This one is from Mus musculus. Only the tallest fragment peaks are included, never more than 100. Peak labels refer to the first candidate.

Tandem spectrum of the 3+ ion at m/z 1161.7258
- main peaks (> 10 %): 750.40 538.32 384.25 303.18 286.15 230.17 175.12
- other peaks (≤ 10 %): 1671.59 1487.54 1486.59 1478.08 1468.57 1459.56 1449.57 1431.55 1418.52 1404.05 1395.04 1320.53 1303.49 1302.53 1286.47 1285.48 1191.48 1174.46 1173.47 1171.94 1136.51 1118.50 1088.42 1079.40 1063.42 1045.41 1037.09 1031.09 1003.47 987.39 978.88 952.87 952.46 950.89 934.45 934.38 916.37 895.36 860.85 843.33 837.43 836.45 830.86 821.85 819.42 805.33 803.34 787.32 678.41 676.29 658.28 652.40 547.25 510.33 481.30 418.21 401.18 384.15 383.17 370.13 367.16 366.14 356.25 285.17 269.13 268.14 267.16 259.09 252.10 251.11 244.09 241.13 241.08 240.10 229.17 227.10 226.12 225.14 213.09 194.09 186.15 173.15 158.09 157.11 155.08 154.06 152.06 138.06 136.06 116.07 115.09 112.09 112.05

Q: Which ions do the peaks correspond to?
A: 175.12 y1 +R | 303.18 y2 +Q | 418.21 y3 +D | 547.25 y4 +E | 676.29 y5 +E | 805.33 y6 +E | 934.38 y7 +E | 1063.42 y8 +E | 1191.48 y9 +Q | 1320.53 y10 +E | 1449.57 y11 +E | 803.34 y12 2+ +R | 860.85 y13 2+ +D | 384.25 b2 +(+229.16)-PG | 481.30 b3 +P | 538.32 b4 +G | 750.40 b6 +PD | 157.11 y1-H2O | 158.09 y1-NH3 | 285.17 y2-H2O | 286.15 y2-NH3 | 401.18 y3-NH3 | 658.28 y5-H2O | 787.32 y6-H2O | 916.37 y7-H2O | 1045.41 y8-H2O | 1173.47 y9-H2O | 1174.46 y9-NH3 | 1303.49 y10-NH3 | 1431.55 y11-H2O | 895.36 y14-H3PO4 2+ | 952.87 y15-H3PO4 2+ | 819.42 b7-H3PO4 | 934.45 b8-H3PO4 | 356.25 a2 | 510.33 a4 | 155.08 int(GP) | 213.09 int(PD) | 241.08 int(EE-H2O) | 244.09 int(DQ) | 259.09 int(EE) | 367.16 int(PGPD) | 112.09 imm. R-NH3 | 230.17 cleaved tag

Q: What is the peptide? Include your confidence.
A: (+229.16)-PGPGPDS(+79.97)DS(+79.97)DS(+79.97)DS(+79.97)DREEQEEEEEDQR (confident)

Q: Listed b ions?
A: b2, b3, b4 and b6.

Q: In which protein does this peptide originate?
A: Protein phosphatase 1 regulatory subunit 37 (Ppp1r37, Q8BKR5), residues 508 to 533.